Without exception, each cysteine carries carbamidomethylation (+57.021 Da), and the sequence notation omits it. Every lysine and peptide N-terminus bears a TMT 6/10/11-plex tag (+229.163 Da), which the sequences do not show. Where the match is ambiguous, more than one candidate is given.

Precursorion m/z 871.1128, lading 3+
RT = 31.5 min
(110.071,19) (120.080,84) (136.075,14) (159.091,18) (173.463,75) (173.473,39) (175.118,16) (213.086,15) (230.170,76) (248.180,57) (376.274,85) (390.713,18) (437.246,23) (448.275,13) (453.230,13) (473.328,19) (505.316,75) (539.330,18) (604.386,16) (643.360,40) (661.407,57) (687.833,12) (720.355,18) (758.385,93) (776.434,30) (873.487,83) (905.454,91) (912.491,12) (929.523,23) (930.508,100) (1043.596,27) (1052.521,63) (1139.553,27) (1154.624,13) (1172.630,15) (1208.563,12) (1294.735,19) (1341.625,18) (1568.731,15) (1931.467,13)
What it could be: {"DQGIDFFSSNVELGPN(deam)GVEK": "very strong"}
PTMs: deamidation on N16
Elemental formula: C110[13C]8H181N25[15N]2O39
Matched intensity: 70%
Species: Chaetomium thermophilum
Stretches of unproven order: D1-I4, S9-V11
Annotated peaks: y1 (376.274); y2 (505.316); y3 (604.386); y4 (661.407); y5 (776.434); y6 (873.487); y6++ (437.246); y7 (930.508); y8 (1043.596); y9 (1172.630); b4 (643.360); b5 (758.385); b6 (905.454); b7 (1052.521); b8 (1139.553); b12 (1568.731); y7-H2O (912.491); y9-H2O (1154.624); int PN(deam) (213.086); imm. F (120.080); cleaved tag (230.170)

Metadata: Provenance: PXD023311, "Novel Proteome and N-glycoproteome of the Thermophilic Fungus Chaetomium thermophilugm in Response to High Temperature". organism=Thermochaetoides thermophila. The sample: strain: CGMCC 3.17990; material: mycelium; medium: CCM medium; time: 3 days growth; temperature: 30, 50 and 55 °C mixed in one TMT set; fraction: 8. Cleavage enzyme: trypsin. Measured on Q Exactive Plus (HCD).